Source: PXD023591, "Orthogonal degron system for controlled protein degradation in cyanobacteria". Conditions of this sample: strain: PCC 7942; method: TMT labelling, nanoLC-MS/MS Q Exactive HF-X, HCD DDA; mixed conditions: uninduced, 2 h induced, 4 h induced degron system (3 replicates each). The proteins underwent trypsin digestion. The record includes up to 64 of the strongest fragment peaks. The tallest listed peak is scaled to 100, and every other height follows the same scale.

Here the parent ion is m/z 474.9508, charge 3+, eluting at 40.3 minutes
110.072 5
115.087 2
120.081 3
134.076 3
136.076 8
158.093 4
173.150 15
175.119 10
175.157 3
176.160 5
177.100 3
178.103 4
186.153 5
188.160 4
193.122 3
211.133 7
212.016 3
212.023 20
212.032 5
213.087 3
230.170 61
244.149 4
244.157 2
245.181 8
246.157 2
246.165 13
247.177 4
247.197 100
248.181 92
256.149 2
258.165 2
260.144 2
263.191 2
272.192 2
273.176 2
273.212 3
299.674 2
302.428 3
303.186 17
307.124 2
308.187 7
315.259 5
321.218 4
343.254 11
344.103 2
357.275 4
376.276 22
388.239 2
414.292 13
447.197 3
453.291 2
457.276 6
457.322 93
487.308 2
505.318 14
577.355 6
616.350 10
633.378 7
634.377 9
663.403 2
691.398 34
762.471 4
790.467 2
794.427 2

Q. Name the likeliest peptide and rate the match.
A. (tmt)-IAYGGVQEK(tmt) (almost certain, 99%)

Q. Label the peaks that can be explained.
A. y1 376.276; y2 505.318; y3 633.378; b1 343.254; b2 414.292; b3 577.355; b4 634.377; b5 691.398; b6 790.467; y2-H2O 487.308; y2-H2O 2+ 244.157; y3-NH3 616.350; y3-H2O 2+ 308.187; a1 315.259; a5 663.403; a6 762.471; Imm-Y 136.076; intact tag 230.170

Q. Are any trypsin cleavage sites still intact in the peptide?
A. It has none.

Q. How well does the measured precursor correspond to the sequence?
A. A theoretical m/z of 474.9501 puts the error at +1.5 ppm.

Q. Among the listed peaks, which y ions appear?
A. y1, y2 and y3.